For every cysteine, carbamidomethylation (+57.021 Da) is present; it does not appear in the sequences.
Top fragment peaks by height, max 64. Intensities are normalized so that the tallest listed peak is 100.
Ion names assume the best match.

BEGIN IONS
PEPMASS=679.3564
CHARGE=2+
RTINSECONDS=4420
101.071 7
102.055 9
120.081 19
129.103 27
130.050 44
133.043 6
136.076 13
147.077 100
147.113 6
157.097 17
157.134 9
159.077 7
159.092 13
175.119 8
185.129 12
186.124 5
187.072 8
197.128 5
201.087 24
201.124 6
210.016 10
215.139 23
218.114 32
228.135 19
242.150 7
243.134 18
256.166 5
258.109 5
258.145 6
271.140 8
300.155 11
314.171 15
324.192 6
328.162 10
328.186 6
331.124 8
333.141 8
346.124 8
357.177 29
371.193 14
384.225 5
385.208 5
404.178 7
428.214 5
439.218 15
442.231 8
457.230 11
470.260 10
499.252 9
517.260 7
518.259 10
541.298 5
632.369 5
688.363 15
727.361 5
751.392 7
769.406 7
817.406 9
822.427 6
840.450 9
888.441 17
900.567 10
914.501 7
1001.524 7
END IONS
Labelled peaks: 147.113 [y1], 518.259 [y4], 688.363 [y6], 817.406 [y7], 888.441 [y8], 1001.524 [y9], 157.097 [b1], 228.135 [b2], 357.177 [b3], 470.260 [b4], 541.298 [b5], 727.361 [b7], 840.450 [b8], 258.145 [y2-NH3], 129.103 [a1], 258.109 [internal AEG], 300.155 [internal EGL], 314.171 [internal AEL], 371.193 [internal LAEG], 385.208 [internal AELA], 101.071 [imm. Q], 102.055 [imm. E]
Peptide: (carb)-IAELAEGLNEQK [highly likely]
Modifications: carbamylation on the N-terminus; Formula: C57H96N16O22; Monoisotopic mass: 1356.6885 Da; Precursor error: +7.2 ppm; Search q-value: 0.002; Source protein: Catenin alpha-2-like (LOC116299831, A0A6P8IB19); Residues: 1048-1059

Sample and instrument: Sample species: Actinia fragacea. Sample details: extract: SDT buffer protein extract, trypsin digest. The protease used was trypsin. Fragmentation: HCD; instrument: Q Exactive HF.